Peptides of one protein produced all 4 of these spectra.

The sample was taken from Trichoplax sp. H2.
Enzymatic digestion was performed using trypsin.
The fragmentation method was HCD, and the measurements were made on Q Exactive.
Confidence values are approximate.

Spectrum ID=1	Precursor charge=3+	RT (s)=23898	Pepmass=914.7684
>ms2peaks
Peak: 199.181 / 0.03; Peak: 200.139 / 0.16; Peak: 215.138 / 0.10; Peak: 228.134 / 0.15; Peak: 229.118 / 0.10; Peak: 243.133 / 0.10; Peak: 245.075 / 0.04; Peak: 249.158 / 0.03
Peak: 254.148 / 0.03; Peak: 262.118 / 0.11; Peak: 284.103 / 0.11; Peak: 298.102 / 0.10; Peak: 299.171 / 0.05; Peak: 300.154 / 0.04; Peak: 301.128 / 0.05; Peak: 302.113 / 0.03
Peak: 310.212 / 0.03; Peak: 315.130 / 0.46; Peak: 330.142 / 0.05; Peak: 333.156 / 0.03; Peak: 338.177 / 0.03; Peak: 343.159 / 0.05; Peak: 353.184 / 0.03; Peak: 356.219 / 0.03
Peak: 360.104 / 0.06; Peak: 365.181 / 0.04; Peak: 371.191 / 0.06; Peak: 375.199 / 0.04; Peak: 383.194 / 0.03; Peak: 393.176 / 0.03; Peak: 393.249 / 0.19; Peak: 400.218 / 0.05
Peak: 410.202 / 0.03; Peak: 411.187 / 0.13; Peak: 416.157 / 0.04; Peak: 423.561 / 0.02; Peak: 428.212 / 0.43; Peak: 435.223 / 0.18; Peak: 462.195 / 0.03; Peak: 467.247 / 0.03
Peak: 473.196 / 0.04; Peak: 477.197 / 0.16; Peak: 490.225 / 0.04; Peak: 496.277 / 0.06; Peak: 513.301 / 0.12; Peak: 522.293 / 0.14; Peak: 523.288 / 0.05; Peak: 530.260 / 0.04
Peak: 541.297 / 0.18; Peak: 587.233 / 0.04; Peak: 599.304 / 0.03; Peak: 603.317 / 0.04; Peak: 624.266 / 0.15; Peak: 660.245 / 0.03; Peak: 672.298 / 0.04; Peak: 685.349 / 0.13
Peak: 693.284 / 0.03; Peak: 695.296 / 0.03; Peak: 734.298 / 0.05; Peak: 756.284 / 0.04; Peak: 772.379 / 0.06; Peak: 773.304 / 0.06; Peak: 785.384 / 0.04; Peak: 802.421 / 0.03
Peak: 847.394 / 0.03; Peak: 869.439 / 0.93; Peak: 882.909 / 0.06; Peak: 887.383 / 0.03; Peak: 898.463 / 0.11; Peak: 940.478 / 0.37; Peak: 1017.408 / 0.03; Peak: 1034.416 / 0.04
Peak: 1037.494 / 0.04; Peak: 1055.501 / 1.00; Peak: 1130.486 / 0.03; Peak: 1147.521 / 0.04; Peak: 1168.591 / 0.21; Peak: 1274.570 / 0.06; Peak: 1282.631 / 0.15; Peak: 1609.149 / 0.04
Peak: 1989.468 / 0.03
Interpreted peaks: 200.139 [int. NL-CO], 215.138 [int. EL-CO], 228.134 [int. NL], 229.118 [int. LD], 243.133 [int. EL], 245.075 [int. DE], 262.118 [int. FN], 298.102 [b3-NH3], 300.154 [int. IDA], 301.128 [int. WN], 302.113 [int. DW], 315.130 [b3], 343.159 [int. NLD], 353.184 [int. QEL-H2O], 356.219 [int. ELI], 360.104 [int. DED], 371.191 [int. QEL], 393.249 [y3], 400.218 [a4], 410.202 [b4-H2O], 411.187 [b4-NH3], 416.157 [int. DWN], 428.212 [b4], 435.223 [y7²⁺], 477.197 [int. PSYE], 490.225 [int. FNLD], 513.301 [a5], 522.293 [y4], 523.288 [b5-H2O], 541.297 [b5], 624.266 [int. PSYEF], 685.349 [y5], 772.379 [y6], 785.384 [b7-NH3], 869.439 [y7], 898.463 [b8-NH3], 940.478 [y8], 1037.494 [y9-H2O], 1055.501 [y9], 1168.591 [y10], 1282.631 [y11]
Possible sequences:
#1 GQELIFNLDEDWNIDAPSYEFVK, 99%

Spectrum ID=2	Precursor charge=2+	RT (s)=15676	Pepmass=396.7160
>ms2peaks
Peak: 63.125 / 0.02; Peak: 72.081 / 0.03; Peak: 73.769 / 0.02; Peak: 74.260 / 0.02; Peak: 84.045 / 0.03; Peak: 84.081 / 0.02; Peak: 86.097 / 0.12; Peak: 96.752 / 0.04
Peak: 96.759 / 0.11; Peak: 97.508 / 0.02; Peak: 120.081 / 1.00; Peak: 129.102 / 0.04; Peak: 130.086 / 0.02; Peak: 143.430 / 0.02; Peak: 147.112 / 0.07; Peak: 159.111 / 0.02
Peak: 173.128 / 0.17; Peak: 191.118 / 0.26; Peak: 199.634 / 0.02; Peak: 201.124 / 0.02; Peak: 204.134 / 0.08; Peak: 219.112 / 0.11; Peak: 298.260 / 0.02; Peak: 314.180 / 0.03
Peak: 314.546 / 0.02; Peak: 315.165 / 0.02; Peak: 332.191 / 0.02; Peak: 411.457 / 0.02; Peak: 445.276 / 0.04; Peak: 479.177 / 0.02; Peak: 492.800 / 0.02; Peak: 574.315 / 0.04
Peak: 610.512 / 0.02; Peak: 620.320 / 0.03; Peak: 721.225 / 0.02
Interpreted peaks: 84.045 [imm E-H2O], 84.081 [imm K-NH3], 86.097 [imm L/I], 120.081 [imm F], 129.102 [y1-H2O], 130.086 [y1-NH3], 147.112 [y1], 191.118 [a2], 204.134 [y2], 219.112 [b2], 314.180 [y6-H2O²⁺], 315.165 [y3-NH3], 332.191 [y3], 445.276 [y4], 574.315 [y5]
Possible sequences:
#1 FAELQGK, 99%

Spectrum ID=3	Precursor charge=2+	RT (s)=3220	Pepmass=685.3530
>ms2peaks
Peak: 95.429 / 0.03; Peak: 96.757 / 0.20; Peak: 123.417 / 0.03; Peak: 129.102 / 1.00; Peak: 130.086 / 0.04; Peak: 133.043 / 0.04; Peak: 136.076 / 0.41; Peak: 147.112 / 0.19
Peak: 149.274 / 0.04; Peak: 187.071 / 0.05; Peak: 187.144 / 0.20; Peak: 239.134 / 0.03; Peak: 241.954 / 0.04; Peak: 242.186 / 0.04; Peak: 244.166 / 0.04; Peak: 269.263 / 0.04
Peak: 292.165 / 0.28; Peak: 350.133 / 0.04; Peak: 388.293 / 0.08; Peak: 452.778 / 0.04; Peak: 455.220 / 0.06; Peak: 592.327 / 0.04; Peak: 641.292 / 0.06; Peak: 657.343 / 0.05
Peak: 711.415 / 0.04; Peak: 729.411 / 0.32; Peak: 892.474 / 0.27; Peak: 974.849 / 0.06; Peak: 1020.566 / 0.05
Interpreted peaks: 129.102 [y1-H2O], 130.086 [y1-NH3], 136.076 [imm Y], 147.112 [y1], 187.071 [b2], 242.186 [int. LK], 292.165 [int. YK], 350.133 [b3], 388.293 [y3], 592.327 [y9²⁺], 641.292 [b5], 729.411 [y6], 892.474 [y7], 1020.566 [y8]
Possible sequences:
#1 GEYKYPEDLKK, 99%

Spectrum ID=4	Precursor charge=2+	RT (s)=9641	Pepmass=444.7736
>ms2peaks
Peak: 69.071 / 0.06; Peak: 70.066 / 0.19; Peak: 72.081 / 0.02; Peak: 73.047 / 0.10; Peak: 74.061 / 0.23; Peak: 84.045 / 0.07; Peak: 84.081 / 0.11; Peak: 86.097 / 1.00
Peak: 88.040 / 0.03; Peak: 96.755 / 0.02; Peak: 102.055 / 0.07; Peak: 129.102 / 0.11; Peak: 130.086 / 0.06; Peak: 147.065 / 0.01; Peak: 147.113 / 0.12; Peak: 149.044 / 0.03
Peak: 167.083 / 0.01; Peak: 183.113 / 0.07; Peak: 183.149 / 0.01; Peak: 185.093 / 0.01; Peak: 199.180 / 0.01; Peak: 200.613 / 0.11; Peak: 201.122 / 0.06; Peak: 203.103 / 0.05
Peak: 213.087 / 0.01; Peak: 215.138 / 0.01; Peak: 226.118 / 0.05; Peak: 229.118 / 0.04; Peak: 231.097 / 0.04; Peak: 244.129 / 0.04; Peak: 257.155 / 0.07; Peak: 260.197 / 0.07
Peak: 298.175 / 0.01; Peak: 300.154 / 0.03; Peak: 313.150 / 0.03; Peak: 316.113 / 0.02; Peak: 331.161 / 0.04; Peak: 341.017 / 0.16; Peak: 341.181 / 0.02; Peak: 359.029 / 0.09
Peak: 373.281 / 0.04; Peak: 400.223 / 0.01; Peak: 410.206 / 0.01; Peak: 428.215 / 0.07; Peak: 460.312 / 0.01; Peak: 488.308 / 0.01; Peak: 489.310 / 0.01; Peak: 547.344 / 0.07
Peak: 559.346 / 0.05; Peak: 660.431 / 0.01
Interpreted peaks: 72.081 [imm V], 84.045 [imm E-H2O], 84.081 [imm K-NH3], 86.097 [imm L/I], 102.055 [a1], 129.102 [y1-H2O], 130.086 [y1-NH3], 147.113 [y1], 201.122 [a2], 229.118 [b2], 260.197 [y2], 373.281 [y3], 460.312 [y4], 547.344 [y5], 660.431 [y6]
Possible sequences:
#1 EVISSILK, 99%
Further peaks fit a co-eluting peptide: DKSPITEADLLK (3+), giving 244.129 [b2], 331.161 [b3], 428.215 [b4], 488.308 [y4], 559.346 [y5]

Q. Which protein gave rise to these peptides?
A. Elongation factor 1-gamma (TRIADDRAFT_63207, B3RJK0, Trichoplax adhaerens).

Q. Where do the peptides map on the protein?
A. EVISSILK (148-155), FAELQGK (236-242), GEYKYPEDLKK (335-345), GQELIFNLDEDWNIDAPSYEFVK (390-412).

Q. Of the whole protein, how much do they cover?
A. The protein has 446 residues and they cover 49 of them (11%).